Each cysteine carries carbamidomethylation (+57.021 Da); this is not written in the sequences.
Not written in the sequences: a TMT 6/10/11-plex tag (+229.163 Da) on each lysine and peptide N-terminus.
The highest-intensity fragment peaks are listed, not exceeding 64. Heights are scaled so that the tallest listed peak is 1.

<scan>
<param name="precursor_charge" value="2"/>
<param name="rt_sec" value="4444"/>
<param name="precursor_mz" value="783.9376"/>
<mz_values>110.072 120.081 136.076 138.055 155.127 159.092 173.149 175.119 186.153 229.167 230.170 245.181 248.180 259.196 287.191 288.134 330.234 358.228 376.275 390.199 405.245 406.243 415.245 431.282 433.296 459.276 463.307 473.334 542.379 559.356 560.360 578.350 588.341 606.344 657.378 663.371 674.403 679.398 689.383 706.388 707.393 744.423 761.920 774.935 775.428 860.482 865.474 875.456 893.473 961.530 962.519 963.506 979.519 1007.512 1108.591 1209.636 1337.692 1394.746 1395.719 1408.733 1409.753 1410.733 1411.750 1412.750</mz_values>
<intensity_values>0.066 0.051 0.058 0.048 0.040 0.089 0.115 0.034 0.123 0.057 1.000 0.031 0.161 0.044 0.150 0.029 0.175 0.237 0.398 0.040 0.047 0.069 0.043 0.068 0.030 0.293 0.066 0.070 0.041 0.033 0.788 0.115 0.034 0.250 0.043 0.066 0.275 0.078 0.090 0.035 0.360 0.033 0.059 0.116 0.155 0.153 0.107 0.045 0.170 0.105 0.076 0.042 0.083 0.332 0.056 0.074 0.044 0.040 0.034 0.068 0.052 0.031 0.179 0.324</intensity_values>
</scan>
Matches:
* GATFTWNPSK: 0.99
Modifications: only the fixed ones
Chemical formula: C67[13C]8H113N15[15N]2O19
Monoisotopic mass: 1565.8608 Da
Precursor mass error: -0.1 ppm
Share of listed intensity explained: 73%
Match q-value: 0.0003
Order not shown by the fragments: none
Peak labels: 376.275 = y1; 463.307 = y2; 560.360 = y3; 674.403 = y4; 860.482 = y5; 961.530 = y6; 1108.591 = y7; 1209.636 = y8; 287.191 = b1; 358.228 = b2; 459.276 = b3; 606.344 = b4; 707.393 = b5; 893.473 = b6; 1007.512 = b7; 657.378 = y4-17; 689.383 = b5-18; 875.456 = b6-18; 259.196 = a1; 330.234 = a2; 431.282 = a3; 578.350 = a4; 679.398 = a5; 865.474 = a6; 979.519 = a7; 774.935 = precursor-18(2+); 775.428 = precursor-17(2+); 288.134 = internal TW; 120.081 = immonium F; 159.092 = immonium W; 230.170 = intact tag

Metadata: The origin of the sample is Canis lupus familiaris. Sample conditions: material: cerebrospinal fluid; multiplexed groups: intervertebral disc herniation and healthy control, with pooled internal standard. Protease for the digest: trypsin. Spectra were acquired on Q Exactive Plus.